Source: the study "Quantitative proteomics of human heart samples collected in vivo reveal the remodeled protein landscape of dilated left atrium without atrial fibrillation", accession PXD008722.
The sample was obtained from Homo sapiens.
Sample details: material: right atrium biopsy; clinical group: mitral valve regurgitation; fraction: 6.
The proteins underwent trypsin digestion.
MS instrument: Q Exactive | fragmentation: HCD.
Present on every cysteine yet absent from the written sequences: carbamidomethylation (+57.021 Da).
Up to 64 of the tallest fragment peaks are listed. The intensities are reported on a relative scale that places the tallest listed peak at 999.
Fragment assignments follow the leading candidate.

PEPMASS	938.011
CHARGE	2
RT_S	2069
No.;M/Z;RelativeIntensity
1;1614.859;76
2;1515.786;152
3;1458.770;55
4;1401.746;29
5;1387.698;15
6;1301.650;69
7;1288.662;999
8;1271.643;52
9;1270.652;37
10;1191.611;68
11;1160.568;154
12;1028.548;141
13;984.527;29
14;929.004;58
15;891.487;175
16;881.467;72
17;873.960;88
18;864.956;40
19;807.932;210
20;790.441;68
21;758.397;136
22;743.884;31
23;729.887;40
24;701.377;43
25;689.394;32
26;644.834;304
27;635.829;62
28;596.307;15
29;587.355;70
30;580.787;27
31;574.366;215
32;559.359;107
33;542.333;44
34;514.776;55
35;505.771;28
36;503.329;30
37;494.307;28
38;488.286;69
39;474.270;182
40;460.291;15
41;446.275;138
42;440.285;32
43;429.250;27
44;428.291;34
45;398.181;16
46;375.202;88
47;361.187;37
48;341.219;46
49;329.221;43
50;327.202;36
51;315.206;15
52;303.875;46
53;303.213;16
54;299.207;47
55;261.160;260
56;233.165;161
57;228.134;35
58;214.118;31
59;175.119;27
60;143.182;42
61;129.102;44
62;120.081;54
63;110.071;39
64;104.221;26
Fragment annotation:
* 303.213 = y(2) +RK
* 503.329 = y(4) +SL
* 574.366 = y(5) +A
* 689.394 = y(6) +D
* 790.441 = y(7) +T
* 891.487 = y(8) +T
* 1028.548 = y(9) +H
* 514.776 = y(9)²⁺
* 1191.611 = y(10) +Y
* 596.307 = y(10)²⁺
* 1288.662 = y(11) +P
* 644.834 = y(11)²⁺
* 1401.746 = y(12) +L
* 701.377 = y(12)²⁺
* 1458.770 = y(13) +G
* 729.887 = y(13)²⁺
* 1515.786 = y(14) +G
* 758.397 = y(14)²⁺
* 1614.859 = y(15) +V
* 807.932 = y(15)²⁺
* 881.467 = y(16)²⁺ +F
* 261.160 = b(2) +IF
* 474.270 = b(5) +VGG
* 587.355 = b(6) +L
* 984.527 = b(9) +PYH
* 1301.650 = b(12) +TTD
* 864.956 = b(16)²⁺
* 129.102 = y(1)-H2O
* 505.771 = y(9)-H2O²⁺
* 1270.652 = y(11)-H2O
* 1271.643 = y(11)-NH3
* 635.829 = y(11)-H2O²⁺
* 233.165 = a(2)
* 446.275 = a(5)
* 559.359 = a(6)
* 929.004 = p-H2O²⁺
* 214.118 = int. VGG
* 228.134 = int. GGL
* 327.202 = int. VGGL
* 361.187 = int. FVGG
* 398.181 = int. PYH
* 110.071 = immonium H
* 120.081 = immonium F
ID: IFVGGLPYHTTDASLRK
Confidence: very strong, 99%
Molecular formula: C86H135N23O24
Calculated monoisotopic mass: 1874.0050 Da
Bond coverage: 15 of 16
Order not fixed by the main ion series: S14-L15